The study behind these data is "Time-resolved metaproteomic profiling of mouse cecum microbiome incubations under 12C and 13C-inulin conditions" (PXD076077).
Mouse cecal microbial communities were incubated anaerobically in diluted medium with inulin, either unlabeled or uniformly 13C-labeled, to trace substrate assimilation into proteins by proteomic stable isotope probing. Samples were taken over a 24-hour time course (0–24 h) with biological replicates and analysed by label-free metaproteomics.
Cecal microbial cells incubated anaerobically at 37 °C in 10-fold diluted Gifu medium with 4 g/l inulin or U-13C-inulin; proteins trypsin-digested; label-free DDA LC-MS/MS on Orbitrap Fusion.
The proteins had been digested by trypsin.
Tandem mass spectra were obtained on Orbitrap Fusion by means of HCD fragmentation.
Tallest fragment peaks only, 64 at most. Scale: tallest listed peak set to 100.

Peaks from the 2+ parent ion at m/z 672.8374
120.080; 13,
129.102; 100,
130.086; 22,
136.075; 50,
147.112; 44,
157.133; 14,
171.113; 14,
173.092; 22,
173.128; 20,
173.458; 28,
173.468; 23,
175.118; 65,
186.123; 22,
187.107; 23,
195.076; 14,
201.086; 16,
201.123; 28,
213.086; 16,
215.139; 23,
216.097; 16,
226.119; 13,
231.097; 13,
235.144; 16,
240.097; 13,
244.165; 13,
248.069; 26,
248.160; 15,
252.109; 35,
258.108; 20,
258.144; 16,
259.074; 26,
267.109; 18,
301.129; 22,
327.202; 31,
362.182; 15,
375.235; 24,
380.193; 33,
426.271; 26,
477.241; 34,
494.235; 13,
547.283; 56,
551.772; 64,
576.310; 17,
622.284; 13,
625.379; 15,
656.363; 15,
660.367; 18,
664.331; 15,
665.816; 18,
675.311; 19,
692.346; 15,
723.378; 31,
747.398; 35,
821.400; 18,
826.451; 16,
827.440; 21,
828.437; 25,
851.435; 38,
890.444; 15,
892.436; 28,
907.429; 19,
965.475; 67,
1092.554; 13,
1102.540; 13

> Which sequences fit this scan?
LEHNQFVSTNR [near certain]

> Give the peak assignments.
175.12 y1, 477.24 y4, 576.31 y5, 723.38 y6, 851.44 y7, 965.48 y8, 1102.54 y9, 551.77 y9(2+), 380.19 b3, 494.24 b4, 362.18 b3-H2O, 215.14 a2, 120.08 immonium F

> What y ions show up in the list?
y1, y4, y5, y6, y7, y8 and y9.

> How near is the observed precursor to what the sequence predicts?
Calculated m/z 672.8364 implies an error of +1.5 ppm.

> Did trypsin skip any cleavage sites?
None present.